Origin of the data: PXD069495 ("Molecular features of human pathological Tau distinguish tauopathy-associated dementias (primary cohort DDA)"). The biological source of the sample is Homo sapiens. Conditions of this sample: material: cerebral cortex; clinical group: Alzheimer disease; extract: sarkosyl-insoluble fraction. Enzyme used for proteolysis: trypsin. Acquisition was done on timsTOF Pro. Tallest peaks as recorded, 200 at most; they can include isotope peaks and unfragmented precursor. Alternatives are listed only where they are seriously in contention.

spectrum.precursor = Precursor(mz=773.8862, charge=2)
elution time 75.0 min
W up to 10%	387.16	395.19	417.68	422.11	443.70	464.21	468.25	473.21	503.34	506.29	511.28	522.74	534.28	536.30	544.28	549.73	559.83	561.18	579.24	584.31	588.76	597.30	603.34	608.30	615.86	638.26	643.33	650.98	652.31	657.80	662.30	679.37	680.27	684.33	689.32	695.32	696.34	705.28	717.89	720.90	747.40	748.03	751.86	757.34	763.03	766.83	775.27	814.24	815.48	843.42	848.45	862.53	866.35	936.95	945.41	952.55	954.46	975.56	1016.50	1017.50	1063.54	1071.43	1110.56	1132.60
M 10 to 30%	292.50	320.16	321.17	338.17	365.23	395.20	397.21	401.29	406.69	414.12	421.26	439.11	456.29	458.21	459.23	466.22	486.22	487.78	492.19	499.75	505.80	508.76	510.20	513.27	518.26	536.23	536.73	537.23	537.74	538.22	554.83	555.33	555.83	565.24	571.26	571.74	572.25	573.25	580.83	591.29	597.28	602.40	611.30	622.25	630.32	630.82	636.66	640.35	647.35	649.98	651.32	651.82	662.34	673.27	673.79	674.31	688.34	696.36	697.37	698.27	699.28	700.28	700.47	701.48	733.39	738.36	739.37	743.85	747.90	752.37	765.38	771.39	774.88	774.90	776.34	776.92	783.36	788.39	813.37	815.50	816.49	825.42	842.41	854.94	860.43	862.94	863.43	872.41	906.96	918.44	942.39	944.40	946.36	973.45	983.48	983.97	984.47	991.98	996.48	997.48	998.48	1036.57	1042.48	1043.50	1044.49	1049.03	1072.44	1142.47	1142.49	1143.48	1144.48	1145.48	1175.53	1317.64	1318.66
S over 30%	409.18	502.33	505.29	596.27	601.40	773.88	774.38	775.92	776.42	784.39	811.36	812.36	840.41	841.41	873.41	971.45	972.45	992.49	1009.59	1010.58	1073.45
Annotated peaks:
773.88: precursor 2+
1009.59: y9
505.29: y9 2+
774.38: precursor 2+ isotope
1010.58: y9 isotope
601.40: y5
502.33: y4
505.80: y9 2+ isotope
700.47: y6
946.36: b9
701.48: y6 isotope
630.32: y11 2+
815.50: y7
554.83: y10 2+
774.88: precursor 2+ 2nd isotope
439.11: b4
401.29: y3
602.40: y5 isotope
630.82: y11 2+ isotope
738.36: y13 2+
952.55: y8
506.29: y9 2+ 2nd isotope
Top candidate: ATDC(+47.98)VGHDVVTLLR [90%]
Elemental formula: C63H107N19O24S
Species: Homo sapiens
Stretches of unproven order: T2-D3, L12-R14